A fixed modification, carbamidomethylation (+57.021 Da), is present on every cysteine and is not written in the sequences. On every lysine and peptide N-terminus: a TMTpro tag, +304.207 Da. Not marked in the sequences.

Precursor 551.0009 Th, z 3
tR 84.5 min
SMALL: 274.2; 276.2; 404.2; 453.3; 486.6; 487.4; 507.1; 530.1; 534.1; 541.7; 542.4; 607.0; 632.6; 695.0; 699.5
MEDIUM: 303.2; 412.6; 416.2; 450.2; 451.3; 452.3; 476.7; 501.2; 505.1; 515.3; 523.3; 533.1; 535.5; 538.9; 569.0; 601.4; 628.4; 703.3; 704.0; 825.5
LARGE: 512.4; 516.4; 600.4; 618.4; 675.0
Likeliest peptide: YTALAQALVLGAR
P(correct): 99%
Modified residues: only the fixed ones
Mass error: +1.2 ppm
Bonds covered: 7 of 12
Protein: Protein phosphatase 1J (PPM1J, Q5JR12)
Residues: 458-470
Neutral mass: 1649.981 Da
Order not fixed by the main ion series: Y1-L4, A5-Q6, A12-R13
Assignments: y3 +GAR (303.2); y4 +L (416.2); y5 +V (515.3); y6 +L (628.4); y7 +A (699.5); y9++ +AQ (450.2); b6++ (476.7); b7++ +A (512.4); b8++ +L (569.0); b9++ +V (618.4); b10++ +L (675.0); b11++ +G (703.3)

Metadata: Sampled organism(s): Homo sapiens. The sample: material: retina (macular punch inferior to fovea); mixed in multiplex: post-mortem interval 12 h and 18 h, 7 donors; fraction: high pH fraction 34% acetonitrile. Proteins were subjected to digestion with trypsin. The measurements used Orbitrap Eclipse as the mass spectrometer and CID for fragmentation. Fragment masses are of low resolution, good to about 0.5 m/z.